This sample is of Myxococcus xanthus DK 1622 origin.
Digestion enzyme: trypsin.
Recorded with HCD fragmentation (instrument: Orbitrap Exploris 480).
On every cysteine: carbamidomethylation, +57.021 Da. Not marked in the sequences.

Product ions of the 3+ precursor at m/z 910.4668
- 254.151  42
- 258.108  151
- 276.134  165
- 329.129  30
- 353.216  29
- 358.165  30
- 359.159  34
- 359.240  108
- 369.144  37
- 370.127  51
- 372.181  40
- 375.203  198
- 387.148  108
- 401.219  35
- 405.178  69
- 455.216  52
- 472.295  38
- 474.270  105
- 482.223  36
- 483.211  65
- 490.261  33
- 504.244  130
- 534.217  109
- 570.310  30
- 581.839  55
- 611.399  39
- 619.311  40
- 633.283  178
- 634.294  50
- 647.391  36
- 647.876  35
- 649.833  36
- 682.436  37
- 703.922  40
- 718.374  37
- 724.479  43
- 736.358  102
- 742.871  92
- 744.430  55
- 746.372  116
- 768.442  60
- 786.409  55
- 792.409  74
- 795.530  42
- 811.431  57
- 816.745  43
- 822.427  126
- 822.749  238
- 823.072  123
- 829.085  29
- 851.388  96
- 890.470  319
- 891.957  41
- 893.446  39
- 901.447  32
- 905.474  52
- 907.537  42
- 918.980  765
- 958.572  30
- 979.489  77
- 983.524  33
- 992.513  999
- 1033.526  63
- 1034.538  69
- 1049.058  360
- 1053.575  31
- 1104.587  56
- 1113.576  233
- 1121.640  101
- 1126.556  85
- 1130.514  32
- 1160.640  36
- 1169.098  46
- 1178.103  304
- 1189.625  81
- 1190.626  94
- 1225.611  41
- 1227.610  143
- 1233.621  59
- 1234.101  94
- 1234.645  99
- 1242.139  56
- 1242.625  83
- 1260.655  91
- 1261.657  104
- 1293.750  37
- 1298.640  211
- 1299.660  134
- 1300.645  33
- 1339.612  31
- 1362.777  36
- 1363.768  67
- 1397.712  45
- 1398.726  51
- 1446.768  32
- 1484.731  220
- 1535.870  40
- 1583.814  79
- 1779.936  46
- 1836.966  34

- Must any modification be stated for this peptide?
  No, there is none to report.

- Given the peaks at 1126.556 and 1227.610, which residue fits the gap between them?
  Delta = 101.054; match: threonine (T) (residue mass 101.048).

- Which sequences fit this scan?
  VFQEEIFGPVVSVATFKDFDDAIR, probability 99%

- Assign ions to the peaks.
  {"y3": 359.240, "y4": 474.270, "y6": 736.358, "y7": 851.388, "y8": 979.489, "y9": 1126.556, "y10": 1227.610, "y11": 1298.640, "y11++": 649.833, "y12": 1397.712, "y13": 1484.731, "y13++": 742.871, "y14": 1583.814, "y14++": 792.409, "y16": 1779.936, "y16++": 890.470, "y17": 1836.966, "y17++": 918.980, "y18++": 992.513, "y19++": 1049.058, "y20++": 1113.576, "y21++": 1178.103, "y22++": 1242.139, "b3": 375.203, "b4": 504.244, "b5": 633.283, "b6": 746.372, "b7": 893.446, "y18-H2O++": 983.524, "y20-H2O++": 1104.587, "y21-H2O++": 1169.098, "y22-NH3++": 1233.621, "a6": 718.374, "internal-GPV": 254.151, "internal-QE": 258.108, "internal-FQ": 276.134, "internal-GPVV": 353.216, "internal-EEI": 372.181, "internal-FGPV": 401.219, "internal-FQE": 405.178, "internal-FQEE": 534.217, "y12 isotope": 1398.726}

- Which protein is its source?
  Aldehyde dehydrogenase family protein (MXAN_5040, Q1D2C8), residues 398 to 421.

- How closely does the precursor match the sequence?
  +1.4 ppm, based on a calculated m/z of 910.4656.

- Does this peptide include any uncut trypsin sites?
  Cleavage did not occur after K17; the total is 1.